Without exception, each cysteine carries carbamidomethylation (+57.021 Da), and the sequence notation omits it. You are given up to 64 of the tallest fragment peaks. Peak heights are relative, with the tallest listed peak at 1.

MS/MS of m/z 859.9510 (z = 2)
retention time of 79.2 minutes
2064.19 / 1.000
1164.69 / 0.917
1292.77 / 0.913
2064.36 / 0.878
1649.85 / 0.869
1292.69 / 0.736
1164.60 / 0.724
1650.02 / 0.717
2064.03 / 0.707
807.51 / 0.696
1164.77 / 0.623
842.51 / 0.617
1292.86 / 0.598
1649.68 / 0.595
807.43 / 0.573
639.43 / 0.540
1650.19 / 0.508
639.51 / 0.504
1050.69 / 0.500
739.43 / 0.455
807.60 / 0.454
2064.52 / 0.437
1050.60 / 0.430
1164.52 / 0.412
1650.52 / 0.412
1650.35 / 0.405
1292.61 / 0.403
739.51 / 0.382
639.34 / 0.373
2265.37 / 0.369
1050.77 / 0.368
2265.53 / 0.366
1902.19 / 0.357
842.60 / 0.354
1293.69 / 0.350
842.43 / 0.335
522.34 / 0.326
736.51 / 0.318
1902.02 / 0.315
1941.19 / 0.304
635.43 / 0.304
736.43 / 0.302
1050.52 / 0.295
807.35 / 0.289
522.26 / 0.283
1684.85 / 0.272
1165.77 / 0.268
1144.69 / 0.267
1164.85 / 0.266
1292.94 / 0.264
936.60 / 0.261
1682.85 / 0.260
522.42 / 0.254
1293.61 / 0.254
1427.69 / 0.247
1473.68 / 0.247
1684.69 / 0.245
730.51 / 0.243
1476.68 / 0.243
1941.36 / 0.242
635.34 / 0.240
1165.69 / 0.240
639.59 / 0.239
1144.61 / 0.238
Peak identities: 522.34 y4; 635.43 y5; 736.51 y6; 807.51 y7; 936.60 y8; 1050.69 y9; 1164.69 y10; 1292.77 y11; 1476.68 y13; 1473.68 b13
Suggested sequence: LEALQNNEATLEFVK
Probability correct: 0.90
Molecular formula: C76H123N19O26
Theoretical neutral mass: 1717.8887 Da
Cleavages seen: 10 of 14
From protein: Small ribosomal subunit protein uS4 (rpsD, Q6MTW7)
Measured neutral mass: 1717.887 Da

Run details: The study's record names Mycoplasmoides genitalium G37 and Mycoplasma mycoides subsp. capri str. GM12. The protease used was trypsin. Instrument of acquisition: LTQ Orbitrap Velos Pro. Fragment m/z values are accurate only to about 0.5.